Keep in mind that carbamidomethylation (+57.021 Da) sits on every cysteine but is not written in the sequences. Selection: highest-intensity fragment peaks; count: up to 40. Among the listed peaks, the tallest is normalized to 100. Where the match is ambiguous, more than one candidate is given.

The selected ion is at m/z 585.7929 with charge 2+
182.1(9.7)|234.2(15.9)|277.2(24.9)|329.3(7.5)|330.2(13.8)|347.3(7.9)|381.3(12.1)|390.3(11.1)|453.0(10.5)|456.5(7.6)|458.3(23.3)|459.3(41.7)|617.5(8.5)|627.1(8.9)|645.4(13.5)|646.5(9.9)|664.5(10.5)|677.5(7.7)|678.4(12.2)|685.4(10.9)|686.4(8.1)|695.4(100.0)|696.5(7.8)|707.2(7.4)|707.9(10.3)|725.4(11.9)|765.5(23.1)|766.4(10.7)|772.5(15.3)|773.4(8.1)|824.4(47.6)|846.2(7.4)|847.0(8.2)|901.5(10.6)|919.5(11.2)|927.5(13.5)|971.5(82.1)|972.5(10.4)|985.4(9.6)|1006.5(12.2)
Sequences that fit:
#1 QAFELNSFSK	0.99
PTMs: none; Precursor error: -0.4 ppm; Explained intensity: 66%; Backbone bonds with an ion: 5 of 9; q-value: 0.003; Species: Bdellovibrio bacteriovorus
Annotation: y6+ at 695.4, y8+ at 971.5, y7+ at 824.4, b4-NH3+ at 459.3, b4-H2O+ at 458.3, y2+ at 234.2, b7-H2O+ at 772.5, b3-NH3+ at 330.2, y6-NH3+ at 678.4, b9-H2O+ at 1006.5, y3+ at 381.3, b8-H2O+ at 919.5, b6-H2O+ at 685.4, y8+ M+1 at 972.5, b2-H2O+ at 182.1, b3+ at 347.3, y6+ M+1 at 696.5, y6-H2O+ at 677.5, b3-H2O+ at 329.3

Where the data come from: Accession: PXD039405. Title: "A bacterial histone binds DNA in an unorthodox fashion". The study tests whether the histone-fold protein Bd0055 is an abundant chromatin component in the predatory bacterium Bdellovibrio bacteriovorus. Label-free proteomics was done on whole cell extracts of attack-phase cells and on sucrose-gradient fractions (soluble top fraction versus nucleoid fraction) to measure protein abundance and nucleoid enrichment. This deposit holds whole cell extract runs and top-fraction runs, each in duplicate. Conditions of this sample: organism: Bdellovibrio bacteriovorus; material: cells; extract: sucrose gradient top fraction (soluble cytosolic proteins); method: LTQ Orbitrap Velos, CID, 120 min stepped gradient. The digestion used trypsin. Fragmentation was done with CID. Fragments were measured at unit resolution, so match them within 0.5 m/z.